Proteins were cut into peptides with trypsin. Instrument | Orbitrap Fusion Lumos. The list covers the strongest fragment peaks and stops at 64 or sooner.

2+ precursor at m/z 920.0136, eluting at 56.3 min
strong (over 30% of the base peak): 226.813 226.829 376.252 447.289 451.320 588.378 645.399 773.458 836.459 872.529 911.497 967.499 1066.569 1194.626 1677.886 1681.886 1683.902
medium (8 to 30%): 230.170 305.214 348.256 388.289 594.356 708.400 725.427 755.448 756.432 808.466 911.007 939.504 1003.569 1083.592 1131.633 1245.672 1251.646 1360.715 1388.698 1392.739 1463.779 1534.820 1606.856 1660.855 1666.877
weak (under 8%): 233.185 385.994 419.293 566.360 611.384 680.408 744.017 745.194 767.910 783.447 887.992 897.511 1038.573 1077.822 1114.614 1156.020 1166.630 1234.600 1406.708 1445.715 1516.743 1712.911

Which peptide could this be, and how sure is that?
[TMTpro]-AAFNQMVQGHK[TMTpro] (very strong)

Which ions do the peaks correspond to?
y1 451.320, y3 645.399, b6 967.499, b5 836.459, b1 376.252, y2 588.378, precursor-17(2+) 911.497, y4 773.458, b7 1066.569, y5 872.529, b8 1194.626, b2 447.289, b4 708.400, b3 594.356, y4-17 756.432, y10 1463.779, b10 1388.698, y8 1245.672, y6 1003.569, b9 1251.646, precursor-18(2+) 911.007, y9 1392.739, whole tag 305.214, a6 939.504, y4-18 755.448, y7 1131.633, a1 348.256, a5 808.466, a10 1360.715, a8 1166.630, a2 419.293, a3 566.360, a4 680.408, a7 1038.573

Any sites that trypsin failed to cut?
Count: 0.

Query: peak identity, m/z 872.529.
m/z 872.529 represents y5, namely the last 5 residues (VQGHK), charge 1+.